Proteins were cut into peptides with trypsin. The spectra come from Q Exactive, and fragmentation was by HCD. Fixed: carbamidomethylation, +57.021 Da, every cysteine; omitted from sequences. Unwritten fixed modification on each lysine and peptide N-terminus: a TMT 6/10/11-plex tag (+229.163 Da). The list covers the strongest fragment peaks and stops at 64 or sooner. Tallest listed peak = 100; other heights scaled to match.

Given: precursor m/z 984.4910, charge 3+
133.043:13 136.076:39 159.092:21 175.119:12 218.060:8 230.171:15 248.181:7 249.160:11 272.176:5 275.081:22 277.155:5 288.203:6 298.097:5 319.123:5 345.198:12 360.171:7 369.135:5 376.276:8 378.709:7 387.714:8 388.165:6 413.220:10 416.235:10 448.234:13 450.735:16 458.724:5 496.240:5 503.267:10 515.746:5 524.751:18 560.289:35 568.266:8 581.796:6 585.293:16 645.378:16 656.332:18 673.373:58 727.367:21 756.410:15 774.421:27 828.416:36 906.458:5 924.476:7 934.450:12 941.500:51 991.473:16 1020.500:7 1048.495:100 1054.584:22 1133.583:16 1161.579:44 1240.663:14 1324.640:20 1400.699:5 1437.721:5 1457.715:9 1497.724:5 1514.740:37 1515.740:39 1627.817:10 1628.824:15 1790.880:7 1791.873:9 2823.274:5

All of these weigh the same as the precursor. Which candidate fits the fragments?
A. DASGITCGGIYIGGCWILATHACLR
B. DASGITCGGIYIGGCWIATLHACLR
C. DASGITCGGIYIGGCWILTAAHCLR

C.

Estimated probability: 99%
Assignments: 133.043 -> immonium C(cam), 136.076 -> immonium Y, 159.092 -> immonium W, 175.119 -> y1+, 218.060 -> int. CG, 230.171 -> whole tag, 249.160 -> int. IY-CO, 275.081 -> int. CGG, 277.155 -> int. IY, 288.203 -> y2+, 298.097 -> int. HC, 345.198 -> b1+, 369.135 -> int. AHC, 388.165 -> int. CGGI, 416.235 -> b2+, 448.234 -> y3+, 503.267 -> b3+, 560.289 -> b4+, 568.266 -> y4-NH3+, 585.293 -> y4+, 645.378 -> a5+, 656.332 -> y5+, 673.373 -> b5+, 727.367 -> y6+, 756.410 -> b6-H2O+, 774.421 -> b6+, 828.416 -> y7+, 906.458 -> a7+, 924.476 -> y8-NH3+, 934.450 -> b7+, 941.500 -> y8+, 991.473 -> b8+, 1020.500 -> a9+, 1048.495 -> b9+, 1054.584 -> y9+, 1133.583 -> a10+, 1161.579 -> b10+, 1240.663 -> y10+, 1324.640 -> b11+, 1400.699 -> y11+, 1437.721 -> b12+, 1457.715 -> y12+, 1497.724 -> y13-NH3+, 1514.740 -> y13+, 1515.740 -> y13+ iso1, 1627.817 -> y14+, 1628.824 -> y14+ iso1, 1790.880 -> y15+, 1791.873 -> y15+ iso1